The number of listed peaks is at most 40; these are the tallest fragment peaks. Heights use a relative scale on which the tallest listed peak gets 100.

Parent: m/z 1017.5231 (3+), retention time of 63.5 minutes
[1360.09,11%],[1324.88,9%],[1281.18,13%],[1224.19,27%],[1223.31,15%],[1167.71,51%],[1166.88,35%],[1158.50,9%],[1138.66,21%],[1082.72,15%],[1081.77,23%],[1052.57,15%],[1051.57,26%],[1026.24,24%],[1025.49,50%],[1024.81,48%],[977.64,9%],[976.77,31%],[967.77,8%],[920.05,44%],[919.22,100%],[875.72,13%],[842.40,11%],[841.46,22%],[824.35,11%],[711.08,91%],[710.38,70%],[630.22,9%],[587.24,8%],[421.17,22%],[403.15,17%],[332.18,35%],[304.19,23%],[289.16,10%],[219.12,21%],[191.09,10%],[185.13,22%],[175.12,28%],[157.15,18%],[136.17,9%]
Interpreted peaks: y1 175.12; y2 304.19; y7 841.46; y7++ 421.17; y9 1051.57; y12++ 710.38; y16++ 875.72; y17++ 919.22; y18++ 976.77; y19++ 1025.49; y21++ 1138.66; y22++ 1166.88; y24++ 1281.18; y25++ 1324.88; y26++ 1360.09; b2 185.13; b3 332.18; b4 403.15; y5-NH3 630.22; y7-NH3 824.35; b6-H2O 587.24; a2 or y1-H2O 157.15; y7 isotope 842.40; y9 isotope 1052.57
Shortlist:
1. AIM[Oxidation]ASDLGLNPN[Deamidated]SAGSDIRVPLPPLTEER (prob. 0.80)
2. AIM[Oxidation]ASDLGLN[Deamidated]PNSAGSDIRVPLPPLTEER (prob. 0.10)
These differ only in where the modification sits.
Protein: Ribosome-recycling factor (frr, P0A807)
Protein's organism: Escherichia coli

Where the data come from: Species sampled: Escherichia coli. Conditions of this sample: material: cell pellet; medium: Mueller-Hinton II broth; time: overnight culture. Digestion of the proteins employed trypsin. Instrument used: Orbitrap Fusion Lumos. Fragmentation used: HCD. Fragments were measured at unit resolution, so match them within 0.5 m/z.